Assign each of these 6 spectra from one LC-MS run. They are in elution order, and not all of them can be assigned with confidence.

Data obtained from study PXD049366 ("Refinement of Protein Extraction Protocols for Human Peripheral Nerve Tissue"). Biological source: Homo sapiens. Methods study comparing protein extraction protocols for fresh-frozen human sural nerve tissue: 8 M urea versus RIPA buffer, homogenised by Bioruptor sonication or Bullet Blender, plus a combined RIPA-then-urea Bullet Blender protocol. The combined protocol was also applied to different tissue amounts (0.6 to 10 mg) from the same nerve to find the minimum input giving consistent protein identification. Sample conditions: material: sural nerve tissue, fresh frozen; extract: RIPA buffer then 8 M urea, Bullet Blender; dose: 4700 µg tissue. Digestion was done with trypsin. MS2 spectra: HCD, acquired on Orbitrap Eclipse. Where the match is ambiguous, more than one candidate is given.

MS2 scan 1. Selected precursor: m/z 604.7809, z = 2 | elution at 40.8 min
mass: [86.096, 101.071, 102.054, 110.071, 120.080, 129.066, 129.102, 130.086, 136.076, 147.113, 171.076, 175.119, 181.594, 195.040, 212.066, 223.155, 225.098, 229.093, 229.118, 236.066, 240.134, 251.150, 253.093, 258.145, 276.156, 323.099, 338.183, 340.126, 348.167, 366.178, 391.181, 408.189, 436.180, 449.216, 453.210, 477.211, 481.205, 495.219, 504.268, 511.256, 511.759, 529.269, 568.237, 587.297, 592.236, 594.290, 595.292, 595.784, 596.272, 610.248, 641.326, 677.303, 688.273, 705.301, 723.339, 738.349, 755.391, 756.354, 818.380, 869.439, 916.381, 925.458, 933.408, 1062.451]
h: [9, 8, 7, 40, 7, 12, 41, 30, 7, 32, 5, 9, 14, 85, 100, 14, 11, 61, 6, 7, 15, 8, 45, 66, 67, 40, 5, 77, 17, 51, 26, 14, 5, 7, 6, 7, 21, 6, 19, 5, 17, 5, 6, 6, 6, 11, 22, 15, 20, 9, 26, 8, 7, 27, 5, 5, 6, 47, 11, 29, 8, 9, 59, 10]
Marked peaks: 212.066 b2; 195.040 b2-NH3; 340.126 b3; 276.156 y2; 258.145 y2-H2O; 933.408 b8; 366.178 internal-IDH; 756.354 y6; 253.093 internal-DH; 129.102 y1-H2O; 323.099 b3-NH3; 110.071 imm H; 147.113 y1; 130.086 y1-NH3; 869.439 y7; 705.301 b6; 391.181 y3; 641.326 y5; 481.205 internal-DHID; 596.272 precursor-NH3++; 504.268 y4; 223.155 internal-HI-CO; 225.098 internal-DH-CO; 818.380 b7; 1062.451 b9; 86.096 imm L/I; 251.150 internal-HI; 677.303 a6; 101.071 imm Q; 916.381 b8-NH3; 688.273 b6-NH3; 102.054 imm E; 453.210 b4; 568.237 b5; 229.118 internal-ID; 495.219 internal-HIDE; 436.180 b4-NH3; 738.349 y6-H2O
Candidates:
1. N(-nh3)NQIDHIDEK [doubtful, 35%]
2. NN(-nh3)QIDHIDEK [doubtful, 30%]
3. NNQ(-nh3)IDHIDEK [doubtful, 10%]
The site of the modification is ambiguous.
Precursor neutral mass: 1207.547 Da

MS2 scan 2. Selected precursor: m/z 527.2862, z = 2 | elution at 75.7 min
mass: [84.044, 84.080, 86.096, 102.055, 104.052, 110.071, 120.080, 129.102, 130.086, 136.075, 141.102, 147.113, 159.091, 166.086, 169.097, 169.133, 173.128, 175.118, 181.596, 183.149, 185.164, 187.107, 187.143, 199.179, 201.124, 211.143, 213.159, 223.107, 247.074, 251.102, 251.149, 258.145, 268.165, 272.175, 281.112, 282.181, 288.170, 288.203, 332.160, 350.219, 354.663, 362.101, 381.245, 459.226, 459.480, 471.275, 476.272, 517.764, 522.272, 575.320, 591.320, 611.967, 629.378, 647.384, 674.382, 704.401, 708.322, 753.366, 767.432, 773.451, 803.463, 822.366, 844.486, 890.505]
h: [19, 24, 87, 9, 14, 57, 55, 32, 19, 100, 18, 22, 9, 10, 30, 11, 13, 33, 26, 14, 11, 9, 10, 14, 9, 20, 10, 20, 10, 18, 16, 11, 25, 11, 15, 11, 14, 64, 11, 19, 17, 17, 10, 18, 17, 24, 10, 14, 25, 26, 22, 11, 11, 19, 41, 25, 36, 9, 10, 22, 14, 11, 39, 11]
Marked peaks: 136.075 imm Y; 86.096 imm L/I; 129.102 y1-H2O; 704.401 y6; 84.080 imm K-NH3; 591.320 y5; 147.113 y1; 223.107 a2; 130.086 y1-NH3; 84.044 imm E-H2O; 251.102 b2; 803.463 y7; 104.052 imm M; 890.505 y8; 258.145 y2-H2O; 332.160 b3-H2O; 102.055 imm E
Candidates:
1. YSVLIMAEK [fairly confident, 90%]
Precursor neutral mass: 1052.558 Da

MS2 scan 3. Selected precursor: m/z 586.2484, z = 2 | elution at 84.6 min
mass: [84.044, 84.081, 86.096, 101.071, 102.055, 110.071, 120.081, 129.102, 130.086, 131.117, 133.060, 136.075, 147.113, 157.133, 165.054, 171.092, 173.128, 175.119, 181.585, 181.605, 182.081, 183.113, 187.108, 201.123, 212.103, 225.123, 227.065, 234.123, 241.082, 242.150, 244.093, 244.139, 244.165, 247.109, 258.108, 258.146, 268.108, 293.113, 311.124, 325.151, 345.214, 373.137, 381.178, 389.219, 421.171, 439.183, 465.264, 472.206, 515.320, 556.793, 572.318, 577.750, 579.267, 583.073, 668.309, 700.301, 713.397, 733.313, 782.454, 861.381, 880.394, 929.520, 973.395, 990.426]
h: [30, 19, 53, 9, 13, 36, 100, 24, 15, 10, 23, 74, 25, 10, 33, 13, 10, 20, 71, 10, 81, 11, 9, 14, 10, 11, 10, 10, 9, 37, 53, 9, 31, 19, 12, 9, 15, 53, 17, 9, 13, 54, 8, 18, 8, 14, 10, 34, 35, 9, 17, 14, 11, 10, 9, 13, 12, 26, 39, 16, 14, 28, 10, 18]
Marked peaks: 120.081 imm F; 182.081 y1; 136.075 imm Y; 373.137 b3; 293.113 y2-H2O; 244.093 b2; 472.206 b4; 84.044 imm E-H2O; 733.313 b6; 990.426 b8; 311.124 y2; 861.381 b7; 439.183 y3; 700.301 y5; 102.055 imm E; 227.065 b2-NH3; 973.395 b8-NH3; 101.071 imm Q; 421.171 y3-H2O
Candidates:
1. DQEVNFQEY [confident, 99%]
Precursor neutral mass: 1170.482 Da
Termini: one end was not made by the enzyme

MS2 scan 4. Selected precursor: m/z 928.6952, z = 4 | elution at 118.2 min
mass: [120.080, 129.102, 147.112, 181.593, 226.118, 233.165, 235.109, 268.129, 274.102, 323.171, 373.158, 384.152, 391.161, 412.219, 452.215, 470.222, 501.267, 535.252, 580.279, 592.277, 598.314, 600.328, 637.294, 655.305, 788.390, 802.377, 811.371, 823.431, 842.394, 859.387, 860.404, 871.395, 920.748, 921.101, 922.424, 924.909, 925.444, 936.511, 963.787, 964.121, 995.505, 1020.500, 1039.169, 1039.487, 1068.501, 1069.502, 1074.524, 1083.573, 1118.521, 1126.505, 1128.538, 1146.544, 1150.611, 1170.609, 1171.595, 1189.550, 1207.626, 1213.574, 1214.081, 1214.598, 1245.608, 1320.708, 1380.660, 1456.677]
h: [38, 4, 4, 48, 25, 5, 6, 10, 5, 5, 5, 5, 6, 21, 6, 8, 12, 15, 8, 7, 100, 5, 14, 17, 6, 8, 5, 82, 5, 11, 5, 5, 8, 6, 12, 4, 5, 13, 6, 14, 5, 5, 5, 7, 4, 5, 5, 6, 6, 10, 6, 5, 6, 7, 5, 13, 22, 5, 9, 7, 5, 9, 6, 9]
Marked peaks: 598.314 y5; 823.431 y7; 120.080 imm F; 226.118 internal-PQ; 412.219 y7++; 655.305 b8; 535.252 internal-PP(ox)GP(ox)PG; 637.294 b8-H2O; 936.511 y8; 1189.550 b14; 501.267 y4; 922.424 b11; 268.129 internal-GPP(ox); 1456.677 b17; 1214.081 y23++ 13C; 580.279 b7-H2O; 1170.609 y10; 1083.573 y9; 452.215 internal-PPQE; 1128.538 y21++; 235.109 internal-FS; 391.161 internal-AGFD; 323.171 internal-PQP; 274.102 b3; 1213.574 y23++; 384.152 b5-H2O; 129.102 y1-H2O; 147.112 y1
Candidates:
1. TGDAGPVGPP(ox)GP(ox)PGPP(ox)GP(ox)PGPPSAGFDFSFLPQPPQEK [doubtful, 10%]
2. TGDAGPVGP(ox)PGPP(ox)GPP(ox)GP(ox)PGPPSAGFDFSFLPQPPQEK [doubtful, 10%]
3. TGDAGPVGP(ox)PGP(ox)PGPP(ox)GPP(ox)GPPSAGFDFSFLPQPPQEK [doubtful, 10%]
The site of the modification is ambiguous.
Precursor neutral mass: 3710.752 Da

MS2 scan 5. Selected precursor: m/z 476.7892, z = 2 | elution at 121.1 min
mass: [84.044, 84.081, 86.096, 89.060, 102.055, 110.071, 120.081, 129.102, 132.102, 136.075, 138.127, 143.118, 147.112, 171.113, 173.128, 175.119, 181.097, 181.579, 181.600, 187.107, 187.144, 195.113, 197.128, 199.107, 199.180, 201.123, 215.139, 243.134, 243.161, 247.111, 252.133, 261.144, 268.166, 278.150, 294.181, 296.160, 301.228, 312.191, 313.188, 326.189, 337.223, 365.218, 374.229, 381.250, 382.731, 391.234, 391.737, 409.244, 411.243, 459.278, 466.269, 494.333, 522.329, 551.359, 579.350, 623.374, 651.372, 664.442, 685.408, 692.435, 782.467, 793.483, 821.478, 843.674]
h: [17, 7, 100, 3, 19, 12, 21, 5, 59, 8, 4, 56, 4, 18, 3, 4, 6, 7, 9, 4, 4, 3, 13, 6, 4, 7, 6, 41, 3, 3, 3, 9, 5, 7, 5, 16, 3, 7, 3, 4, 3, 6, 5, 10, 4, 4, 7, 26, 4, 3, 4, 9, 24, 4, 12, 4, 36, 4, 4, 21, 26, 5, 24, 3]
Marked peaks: 86.096 imm L/I; 132.102 y1; 143.118 a2; 243.134 y2-H2O; 651.372 internal-PPTLLE; 409.244 internal-LPPT; 782.467 y7; 522.329 internal-PPTLL; 821.478 b8; 692.435 b7; 102.055 imm E; 171.113 b2; 84.044 imm E-H2O; 296.160 internal-PPT; 197.128 internal-TL-H2O; 579.350 b6; 261.144 y2; 312.191 internal-PTL; 278.150 internal-PPT-H2O; 365.218 b4; 215.139 internal-TL; 199.107 internal-PT; 181.097 internal-PT-H2O; 294.181 internal-PTL-H2O; 268.166 b3; 374.229 y3; 793.483 a8; 664.442 a7; 466.269 b5; 187.144 internal-TL-CO; 685.408 y6; 551.359 a6; 337.223 a4; 195.113 internal-PP
Candidates:
1. GLPPTLLEL [confident, 99%]
Precursor neutral mass: 951.564 Da
Termini: one end was not made by the enzyme

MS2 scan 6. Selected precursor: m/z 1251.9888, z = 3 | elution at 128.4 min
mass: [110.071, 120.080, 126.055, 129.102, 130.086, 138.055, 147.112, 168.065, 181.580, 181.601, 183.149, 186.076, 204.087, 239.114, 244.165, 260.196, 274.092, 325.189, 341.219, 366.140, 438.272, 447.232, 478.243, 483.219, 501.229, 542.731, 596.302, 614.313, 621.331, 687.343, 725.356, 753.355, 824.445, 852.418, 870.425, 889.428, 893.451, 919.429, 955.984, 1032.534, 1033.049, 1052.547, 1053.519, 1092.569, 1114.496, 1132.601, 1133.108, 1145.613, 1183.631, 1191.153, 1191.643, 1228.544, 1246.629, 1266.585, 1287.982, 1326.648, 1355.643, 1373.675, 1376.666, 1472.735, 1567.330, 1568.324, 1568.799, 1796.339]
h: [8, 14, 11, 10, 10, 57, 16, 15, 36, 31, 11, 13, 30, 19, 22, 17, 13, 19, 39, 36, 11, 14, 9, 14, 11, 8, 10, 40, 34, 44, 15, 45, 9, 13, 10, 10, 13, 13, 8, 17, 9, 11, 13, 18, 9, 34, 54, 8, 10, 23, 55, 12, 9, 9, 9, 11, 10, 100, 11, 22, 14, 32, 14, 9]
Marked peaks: 1373.675 y12; 687.343 y12++; 614.313 b7; 341.219 internal-INI; 621.331 y5; 1472.735 y13; 325.189 internal-PIN; 260.196 y2; 147.112 y1; 1567.330 b31++; 483.219 b6-H2O; 501.229 b6; 438.272 internal-IPIN; 130.086 y1-NH3; 1355.643 y12-H2O; 596.302 b7-H2O; 129.102 a2; 824.445 b9
Candidates:
1. VGSAADIPINISETDLSLLTATVVPPSGREEPC(triox)LLK [tentative, 40%]
Precursor neutral mass: 3752.945 Da